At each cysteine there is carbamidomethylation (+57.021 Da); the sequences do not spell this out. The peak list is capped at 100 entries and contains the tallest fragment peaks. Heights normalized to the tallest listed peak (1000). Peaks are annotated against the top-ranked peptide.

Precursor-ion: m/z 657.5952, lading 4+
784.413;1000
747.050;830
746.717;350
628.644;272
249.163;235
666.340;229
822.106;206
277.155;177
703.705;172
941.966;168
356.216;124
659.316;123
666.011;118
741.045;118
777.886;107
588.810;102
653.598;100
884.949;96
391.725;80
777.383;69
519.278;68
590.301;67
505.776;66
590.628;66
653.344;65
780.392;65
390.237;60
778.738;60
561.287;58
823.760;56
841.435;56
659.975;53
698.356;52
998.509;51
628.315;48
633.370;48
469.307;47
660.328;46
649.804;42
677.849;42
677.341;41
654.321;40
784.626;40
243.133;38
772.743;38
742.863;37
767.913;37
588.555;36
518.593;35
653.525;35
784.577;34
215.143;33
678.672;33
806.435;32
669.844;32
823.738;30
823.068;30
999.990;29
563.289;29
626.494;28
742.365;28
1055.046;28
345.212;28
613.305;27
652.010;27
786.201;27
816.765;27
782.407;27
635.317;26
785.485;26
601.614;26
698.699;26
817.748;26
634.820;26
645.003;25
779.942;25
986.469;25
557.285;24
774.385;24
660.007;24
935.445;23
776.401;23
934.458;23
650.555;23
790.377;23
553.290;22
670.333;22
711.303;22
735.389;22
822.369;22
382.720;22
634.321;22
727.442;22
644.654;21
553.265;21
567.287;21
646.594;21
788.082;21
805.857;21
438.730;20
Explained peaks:
y6++ 391.725
y8++ +ID 505.776
y9++ +D 563.289
y11++ +ID 677.341
y13++ +AE 777.383
y13+++ 518.593
y14++ +K 841.435
y14+++ 561.287
y15++ +S 884.949
y15+++ 590.301
y16++ +N 941.966
y16+++ 628.315
y17++ +I 998.509
y17+++ 666.011
y18++ +L 1055.046
y18+++ 703.705
y19+++ +E 746.717
y20+++ +I 784.413
y21+++ +L 822.106
b2 +YL 277.155
b3 +I 390.237
b4 +E 519.278
y6-H2O++ 382.720
b6-H2O 727.442
a2 249.163
parent-NH3++++ 653.344
internal IE 243.133
internal LIE 356.216
parent-NH3++++ M+1 653.598
y17+++ M+1 666.340
y11++ M+1 677.849
y19+++ M+1 747.050
y13++ M+1 777.886
Proposed sequence: YLIELINSKAEIDDIDHLSNRR
Certainty: 99%
Theoretical neutral mass: 2626.3715 Da
Precursor error: -7.5 ppm
Matched intensity: 65%
Bond coverage: 13 of 21
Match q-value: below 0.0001
Observed mass: 2626.352 Da
Residues whose order the peaks leave open: A10-E11, I12-D13, I15-D16, H17-R22

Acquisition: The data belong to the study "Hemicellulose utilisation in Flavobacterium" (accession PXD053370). The sample material stems from Flavobacterium sp. F52. Sample conditions: material: whole cells; medium: minimal A medium with glucose. The protease here was trypsin. These spectra were measured on Orbitrap Fusion.